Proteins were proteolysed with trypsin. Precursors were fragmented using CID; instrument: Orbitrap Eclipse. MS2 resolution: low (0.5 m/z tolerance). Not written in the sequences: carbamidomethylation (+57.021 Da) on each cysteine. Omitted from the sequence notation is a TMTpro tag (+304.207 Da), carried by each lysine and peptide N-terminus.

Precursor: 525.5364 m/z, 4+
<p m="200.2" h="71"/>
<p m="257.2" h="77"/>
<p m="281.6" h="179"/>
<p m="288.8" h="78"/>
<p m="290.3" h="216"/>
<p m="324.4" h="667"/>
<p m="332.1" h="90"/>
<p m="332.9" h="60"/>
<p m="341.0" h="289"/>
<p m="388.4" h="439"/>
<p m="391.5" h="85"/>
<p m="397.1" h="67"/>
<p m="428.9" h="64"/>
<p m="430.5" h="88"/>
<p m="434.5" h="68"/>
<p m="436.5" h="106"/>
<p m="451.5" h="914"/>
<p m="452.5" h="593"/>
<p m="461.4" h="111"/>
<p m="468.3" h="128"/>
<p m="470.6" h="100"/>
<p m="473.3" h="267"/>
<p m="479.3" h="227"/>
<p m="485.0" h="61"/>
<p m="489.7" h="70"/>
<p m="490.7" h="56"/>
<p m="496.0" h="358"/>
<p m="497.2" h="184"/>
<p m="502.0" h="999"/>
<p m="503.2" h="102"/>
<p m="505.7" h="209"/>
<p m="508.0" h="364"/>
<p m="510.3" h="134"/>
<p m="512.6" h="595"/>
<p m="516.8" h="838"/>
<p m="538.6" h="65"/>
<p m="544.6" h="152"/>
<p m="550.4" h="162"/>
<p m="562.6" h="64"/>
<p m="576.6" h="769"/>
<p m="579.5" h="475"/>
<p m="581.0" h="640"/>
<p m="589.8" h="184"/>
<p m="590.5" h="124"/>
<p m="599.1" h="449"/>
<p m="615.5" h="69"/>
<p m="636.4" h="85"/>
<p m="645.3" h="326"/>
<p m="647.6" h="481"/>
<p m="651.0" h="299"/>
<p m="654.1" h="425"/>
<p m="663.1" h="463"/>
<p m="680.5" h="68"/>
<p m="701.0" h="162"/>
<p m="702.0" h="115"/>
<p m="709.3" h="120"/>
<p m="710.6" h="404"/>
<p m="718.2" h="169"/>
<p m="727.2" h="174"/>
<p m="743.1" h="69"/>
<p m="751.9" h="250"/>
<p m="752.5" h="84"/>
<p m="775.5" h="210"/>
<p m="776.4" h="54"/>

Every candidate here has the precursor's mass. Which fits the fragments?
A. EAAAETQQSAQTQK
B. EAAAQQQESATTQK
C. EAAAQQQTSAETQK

Candidate B.

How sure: 99%
Matched peaks:
290.3,y2²⁺
341.0,y3²⁺
391.5,y4²⁺
451.5,y1
470.6,y6²⁺
516.8,b7²⁺
562.6,y2-NH3
576.6,b3
579.5,y2
581.0,b8²⁺
599.1,y8²⁺
615.5,b9-H2O²⁺
647.6,b4
651.0,b10-H2O²⁺
663.1,y9²⁺
680.5,y3
710.6,b11²⁺
727.2,y10²⁺
775.5,b5
776.4,b5 iso1